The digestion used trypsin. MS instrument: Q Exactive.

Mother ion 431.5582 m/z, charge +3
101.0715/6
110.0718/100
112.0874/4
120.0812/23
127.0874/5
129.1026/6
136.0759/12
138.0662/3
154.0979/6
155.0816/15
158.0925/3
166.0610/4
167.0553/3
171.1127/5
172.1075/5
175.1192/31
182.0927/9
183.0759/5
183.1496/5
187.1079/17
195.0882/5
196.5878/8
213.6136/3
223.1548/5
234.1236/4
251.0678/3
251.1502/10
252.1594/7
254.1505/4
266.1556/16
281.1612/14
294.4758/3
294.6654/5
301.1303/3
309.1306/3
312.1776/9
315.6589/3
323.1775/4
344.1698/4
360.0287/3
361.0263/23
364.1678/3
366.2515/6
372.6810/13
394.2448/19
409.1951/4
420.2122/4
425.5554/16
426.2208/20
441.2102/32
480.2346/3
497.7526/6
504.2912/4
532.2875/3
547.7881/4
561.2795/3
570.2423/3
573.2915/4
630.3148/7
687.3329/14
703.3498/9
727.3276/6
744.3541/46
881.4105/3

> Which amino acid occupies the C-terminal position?
Arginine, R.

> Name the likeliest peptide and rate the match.
QAVLHGGGFNHR
Certainty: 99%

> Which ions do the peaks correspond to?
101.0715 [a1] | 110.0718 [imm. H] | 112.0874 [imm. R-NH3] | 120.0812 [imm. F] | 158.0925 [y1-NH3] | 171.1127 [internal-AV] | 172.1075 [a2] | 175.1192 [y1] | 182.0927 [b2-H2O] | 183.0759 [b2-NH3] | 195.0882 [internal-HG] | 213.6136 [y3++] | 223.1548 [internal-LH-CO] | 251.1502 [internal-LH] | 266.1556 [b5-H2O++] | 281.1612 [b3-H2O] | 294.6654 [b6-H2O++] | 309.1306 [internal-HGGG] | 312.1776 [y2] | 315.6589 [y5++] | 323.1775 [b7-H2O++] | 344.1698 [y6++] | 364.1678 [y7-NH3++] | 372.6810 [y7++] | 394.2448 [b4-H2O] | 409.1951 [y3-NH3] | 425.5554 [parent-H2O+++] | 426.2208 [y3] | 441.2102 [y8++] | 497.7526 [y9++] | 532.2875 [b5-NH3] | 573.2915 [y4] | 630.3148 [y5] | 687.3329 [y6] | 703.3498 [b8-NH3] | 727.3276 [y7-NH3] | 744.3541 [y7] | 881.4105 [y8]

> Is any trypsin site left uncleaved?
None were missed.

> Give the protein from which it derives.
Probable nicotinate-nucleotide pyrophosphorylase [carboxylating] (Pden_4430, A1BAF0), residues 150 to 161.

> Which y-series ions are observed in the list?
y1, y2, y3, y4, y5, y6, y7, y8 and y9.